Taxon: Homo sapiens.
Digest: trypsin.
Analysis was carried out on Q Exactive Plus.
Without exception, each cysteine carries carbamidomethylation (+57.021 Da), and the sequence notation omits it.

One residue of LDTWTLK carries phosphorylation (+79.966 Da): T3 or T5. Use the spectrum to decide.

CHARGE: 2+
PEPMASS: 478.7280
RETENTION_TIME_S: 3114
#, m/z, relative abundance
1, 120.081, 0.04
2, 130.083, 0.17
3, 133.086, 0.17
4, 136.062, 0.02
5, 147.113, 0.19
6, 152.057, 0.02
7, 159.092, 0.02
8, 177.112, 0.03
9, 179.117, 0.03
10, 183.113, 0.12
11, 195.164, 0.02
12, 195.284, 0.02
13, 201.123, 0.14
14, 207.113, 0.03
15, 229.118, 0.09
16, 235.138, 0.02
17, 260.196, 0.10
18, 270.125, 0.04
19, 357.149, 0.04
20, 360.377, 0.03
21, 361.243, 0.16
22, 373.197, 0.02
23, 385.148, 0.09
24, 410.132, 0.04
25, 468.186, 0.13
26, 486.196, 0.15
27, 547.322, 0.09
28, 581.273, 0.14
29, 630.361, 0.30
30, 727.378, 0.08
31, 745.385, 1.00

The answer is T3, corresponding to LDT[+79.9663]WTLK. A fit to y3 at 361.243, b3 at 410.132 and y4 at 547.322 is obtained with T3 and not with T5.

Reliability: 99%
Interpreted peaks: 147.113 y1, 159.092 imm W, 201.123 a2, 229.118 b2, 260.196 y2, 361.243 y3, 373.197 y6-H3PO4++, 410.132 b3, 547.322 y4, 630.361 y5-H3PO4, 745.385 y6-H3PO4